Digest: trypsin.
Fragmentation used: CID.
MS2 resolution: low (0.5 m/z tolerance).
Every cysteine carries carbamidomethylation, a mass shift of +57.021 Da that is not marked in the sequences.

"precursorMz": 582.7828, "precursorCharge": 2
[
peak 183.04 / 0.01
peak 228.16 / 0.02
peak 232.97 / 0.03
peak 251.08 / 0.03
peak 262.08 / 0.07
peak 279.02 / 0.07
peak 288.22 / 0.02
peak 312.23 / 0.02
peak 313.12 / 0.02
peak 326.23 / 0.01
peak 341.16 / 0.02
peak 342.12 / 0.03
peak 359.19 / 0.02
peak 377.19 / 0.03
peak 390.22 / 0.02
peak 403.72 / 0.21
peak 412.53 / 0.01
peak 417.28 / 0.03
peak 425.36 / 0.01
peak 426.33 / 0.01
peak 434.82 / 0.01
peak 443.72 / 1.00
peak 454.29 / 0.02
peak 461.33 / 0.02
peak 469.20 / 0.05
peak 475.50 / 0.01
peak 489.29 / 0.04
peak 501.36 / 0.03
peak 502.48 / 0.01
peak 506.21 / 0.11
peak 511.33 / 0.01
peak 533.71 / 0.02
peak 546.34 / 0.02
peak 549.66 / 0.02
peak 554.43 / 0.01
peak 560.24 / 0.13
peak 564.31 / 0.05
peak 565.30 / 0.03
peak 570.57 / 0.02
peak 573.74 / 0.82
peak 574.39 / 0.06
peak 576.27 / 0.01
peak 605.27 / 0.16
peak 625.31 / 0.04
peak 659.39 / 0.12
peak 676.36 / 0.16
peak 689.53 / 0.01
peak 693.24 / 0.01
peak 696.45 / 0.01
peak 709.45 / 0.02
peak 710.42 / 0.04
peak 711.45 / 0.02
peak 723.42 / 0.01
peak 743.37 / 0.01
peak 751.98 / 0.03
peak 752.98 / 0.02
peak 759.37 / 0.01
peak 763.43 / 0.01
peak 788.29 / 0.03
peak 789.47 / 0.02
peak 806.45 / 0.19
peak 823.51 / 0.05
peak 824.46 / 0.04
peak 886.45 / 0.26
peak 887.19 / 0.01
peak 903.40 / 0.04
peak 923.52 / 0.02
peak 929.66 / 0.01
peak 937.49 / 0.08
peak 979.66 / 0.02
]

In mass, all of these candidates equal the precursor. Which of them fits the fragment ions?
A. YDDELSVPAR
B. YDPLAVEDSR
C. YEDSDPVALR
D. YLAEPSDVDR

YDPLAVEDSR, listed as B.

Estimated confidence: very strong
Assigned peaks: a2+ at 251.08; b2+ at 279.02; y3-H2O+ at 359.19; y3+ at 377.19; y8++ at 443.72; b4+ at 489.29; y9++ at 501.36; y4+ at 506.21; b5+ at 560.24; precursor-H2O++ at 573.74; y5+ at 605.27; b6+ at 659.39; y6+ at 676.36; b7+ at 788.29; y8+ at 886.45; b8+ at 903.40